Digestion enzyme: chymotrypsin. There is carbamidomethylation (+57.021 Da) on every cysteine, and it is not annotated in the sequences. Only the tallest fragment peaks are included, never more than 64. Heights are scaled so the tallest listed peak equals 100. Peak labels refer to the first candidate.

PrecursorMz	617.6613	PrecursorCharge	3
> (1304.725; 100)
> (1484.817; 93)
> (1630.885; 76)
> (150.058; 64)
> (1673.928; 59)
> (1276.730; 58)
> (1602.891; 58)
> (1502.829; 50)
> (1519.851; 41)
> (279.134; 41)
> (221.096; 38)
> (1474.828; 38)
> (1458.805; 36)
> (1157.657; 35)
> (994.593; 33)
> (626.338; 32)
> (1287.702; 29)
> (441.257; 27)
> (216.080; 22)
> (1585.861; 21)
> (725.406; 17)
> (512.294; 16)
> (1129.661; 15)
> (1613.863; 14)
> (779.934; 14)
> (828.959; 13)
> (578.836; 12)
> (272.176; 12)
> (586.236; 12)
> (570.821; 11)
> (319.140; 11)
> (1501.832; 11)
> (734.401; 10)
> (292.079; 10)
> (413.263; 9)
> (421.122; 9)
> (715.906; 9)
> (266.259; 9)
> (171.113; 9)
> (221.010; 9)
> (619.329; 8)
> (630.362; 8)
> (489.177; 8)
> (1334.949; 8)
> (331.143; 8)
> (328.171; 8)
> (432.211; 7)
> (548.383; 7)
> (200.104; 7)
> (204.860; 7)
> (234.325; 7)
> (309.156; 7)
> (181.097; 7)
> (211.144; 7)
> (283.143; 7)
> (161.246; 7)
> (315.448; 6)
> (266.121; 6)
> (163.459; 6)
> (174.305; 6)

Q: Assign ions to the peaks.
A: y1 = 150.058 | y2 = 221.096 | b3 = 328.171 | b4 = 441.257 | b5 = 512.294 | b6 = 626.338 | b7 = 725.406 | b9 = 994.593 | b10 = 1157.657 | b11 = 1304.725 | b13 = 1502.829 | b14 = 1630.885 | y3-H2O = 331.143 | b10-NH3²⁺ = 570.821 | b11-NH3 = 1287.702 | b13-H2O = 1484.817 | b14-NH3 = 1613.863 | a4 = 413.263 | a10 = 1129.661 | a11 = 1276.730 | a13 = 1474.828 | a14 = 1602.891 | int QA = 200.104

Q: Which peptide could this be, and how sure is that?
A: RGNLANVIRYFPTQAM, 0.99

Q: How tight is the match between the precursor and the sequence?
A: The m/z should be 617.6613 in theory, so the error is 0.0 ppm.

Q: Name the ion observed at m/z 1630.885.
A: The peak at m/z 1630.885 comes from b14, that is, the first 14 residues (RGNLANVIRYFPTQ), charge 1+.

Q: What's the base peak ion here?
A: Peak m/z 1304.725 -> b11: the first 11 residues (RGNLANVIRYF), charge 1+.